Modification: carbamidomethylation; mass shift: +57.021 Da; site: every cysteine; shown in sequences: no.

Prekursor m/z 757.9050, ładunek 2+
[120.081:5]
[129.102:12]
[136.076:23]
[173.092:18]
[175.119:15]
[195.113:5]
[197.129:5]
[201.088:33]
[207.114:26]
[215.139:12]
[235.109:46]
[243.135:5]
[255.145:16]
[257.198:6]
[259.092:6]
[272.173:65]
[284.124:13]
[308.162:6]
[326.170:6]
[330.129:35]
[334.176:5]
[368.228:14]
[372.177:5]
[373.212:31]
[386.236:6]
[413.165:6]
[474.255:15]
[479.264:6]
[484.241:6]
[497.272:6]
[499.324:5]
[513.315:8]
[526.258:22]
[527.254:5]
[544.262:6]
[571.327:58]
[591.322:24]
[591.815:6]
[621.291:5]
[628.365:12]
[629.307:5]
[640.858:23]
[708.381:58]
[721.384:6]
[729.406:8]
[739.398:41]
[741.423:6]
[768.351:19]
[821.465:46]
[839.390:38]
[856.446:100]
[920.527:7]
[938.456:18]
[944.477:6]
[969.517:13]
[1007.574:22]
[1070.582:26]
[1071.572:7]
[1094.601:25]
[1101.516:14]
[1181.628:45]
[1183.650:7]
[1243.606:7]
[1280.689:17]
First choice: YAVSSSVLHGIEPR
Confidence: 0.99
Other contenders: nothing close
Mods: none; Precursor mass error: +4.3 ppm; Source protein: Serine/threonine-protein phosphatase 6 regulatory subunit 2 (PPP6R2, O75170); Residues: 298-311; Order not shown by the fragments: Y1-A2, G10-E12
Fragment assignments: 272.173: y2, 571.327: y5, 708.381: y6, 235.109: b2, 821.465: y7, 1181.628: y11, 207.114: a2, 1094.601: y10, 591.322: y11++, 640.858: y12++, 136.076: imm(Y), 1007.574: y9, 1280.689: y12, 255.145: y2-NH3, 175.119: y1, 215.139: int. IE-CO, 920.527: y8, 497.272: y4-NH3, 944.477: b9, 334.176: b3, 243.135: int. IE

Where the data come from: Sample species: Homo sapiens. Fragmentation = HCD.